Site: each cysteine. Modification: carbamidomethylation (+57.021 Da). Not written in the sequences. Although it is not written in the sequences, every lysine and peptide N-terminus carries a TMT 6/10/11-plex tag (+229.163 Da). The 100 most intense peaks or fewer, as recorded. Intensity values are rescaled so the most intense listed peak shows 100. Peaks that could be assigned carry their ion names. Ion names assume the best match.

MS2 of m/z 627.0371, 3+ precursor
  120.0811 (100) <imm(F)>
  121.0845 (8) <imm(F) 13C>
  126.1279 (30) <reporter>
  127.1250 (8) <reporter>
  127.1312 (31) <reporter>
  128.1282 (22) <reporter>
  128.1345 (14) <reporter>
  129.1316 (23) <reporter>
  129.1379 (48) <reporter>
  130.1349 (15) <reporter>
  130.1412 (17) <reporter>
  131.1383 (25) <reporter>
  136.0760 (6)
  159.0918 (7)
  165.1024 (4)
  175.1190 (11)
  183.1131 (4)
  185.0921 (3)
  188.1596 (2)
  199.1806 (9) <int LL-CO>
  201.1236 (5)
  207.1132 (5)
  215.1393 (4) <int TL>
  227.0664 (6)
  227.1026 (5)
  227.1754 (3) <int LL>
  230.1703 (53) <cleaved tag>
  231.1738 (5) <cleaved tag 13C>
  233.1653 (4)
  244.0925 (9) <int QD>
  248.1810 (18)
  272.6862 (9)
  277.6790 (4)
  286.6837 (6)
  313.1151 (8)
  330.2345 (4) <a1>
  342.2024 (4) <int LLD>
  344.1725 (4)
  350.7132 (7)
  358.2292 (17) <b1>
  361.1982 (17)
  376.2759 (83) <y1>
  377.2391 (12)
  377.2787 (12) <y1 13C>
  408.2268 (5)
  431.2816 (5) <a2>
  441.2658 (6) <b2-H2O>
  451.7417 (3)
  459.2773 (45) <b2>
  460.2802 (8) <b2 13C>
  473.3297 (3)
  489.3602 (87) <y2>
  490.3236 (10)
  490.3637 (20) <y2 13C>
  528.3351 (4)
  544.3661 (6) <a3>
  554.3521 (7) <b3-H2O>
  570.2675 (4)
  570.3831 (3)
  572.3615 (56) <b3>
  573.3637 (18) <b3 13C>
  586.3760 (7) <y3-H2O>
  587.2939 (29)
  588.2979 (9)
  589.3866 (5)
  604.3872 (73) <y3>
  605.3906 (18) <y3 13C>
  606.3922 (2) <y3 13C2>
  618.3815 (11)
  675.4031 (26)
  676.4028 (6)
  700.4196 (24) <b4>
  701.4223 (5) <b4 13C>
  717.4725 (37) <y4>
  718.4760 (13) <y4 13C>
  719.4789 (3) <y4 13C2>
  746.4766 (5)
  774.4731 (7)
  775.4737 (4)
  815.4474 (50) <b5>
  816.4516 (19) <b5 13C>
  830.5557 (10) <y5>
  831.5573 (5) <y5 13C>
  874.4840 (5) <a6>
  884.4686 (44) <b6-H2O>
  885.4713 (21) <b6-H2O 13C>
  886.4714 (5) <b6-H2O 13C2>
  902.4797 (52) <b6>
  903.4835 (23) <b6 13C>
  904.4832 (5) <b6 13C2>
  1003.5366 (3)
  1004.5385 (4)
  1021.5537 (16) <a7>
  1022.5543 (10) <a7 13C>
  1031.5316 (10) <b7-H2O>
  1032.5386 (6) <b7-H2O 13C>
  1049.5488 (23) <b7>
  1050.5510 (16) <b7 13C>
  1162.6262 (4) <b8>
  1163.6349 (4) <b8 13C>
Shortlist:
1) QTLQDSFLLDLK (confidence 99%)
Formula: C80[13C]8H145N17[15N]2O25 | Calculated mass: 1878.0868 Da | Precursor error: +1.4 ppm | Bond coverage: 11 of 11 | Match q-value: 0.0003 | Organism: Homo sapiens | Observed mass: 1878.089 Da | Residues whose order the peaks leave open: none
Likely interfering peptide: FLQGVFQEDPEWR [z=3] - y1 175.1190, y2 361.1982, b2 490.3236, y4 587.2939, b3 618.3815, b4 675.4031, b5 774.4731

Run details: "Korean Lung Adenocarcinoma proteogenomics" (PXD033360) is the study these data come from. The sample is from Homo sapiens. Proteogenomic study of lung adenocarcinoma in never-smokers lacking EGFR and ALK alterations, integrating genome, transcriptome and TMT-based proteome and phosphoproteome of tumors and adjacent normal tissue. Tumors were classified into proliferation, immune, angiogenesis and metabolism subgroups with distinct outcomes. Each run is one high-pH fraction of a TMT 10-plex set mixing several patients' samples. Sample details: material: lung tissue; clinical group: never-smoker lung adenocarcinoma without EGFR or ALK alteration; extract: tryptic peptides, high-pH reversed-phase fraction, global proteome; fraction: 5. The enzyme used for digestion was trypsin. Fragmentation by HCD; spectra measured on Q Exactive.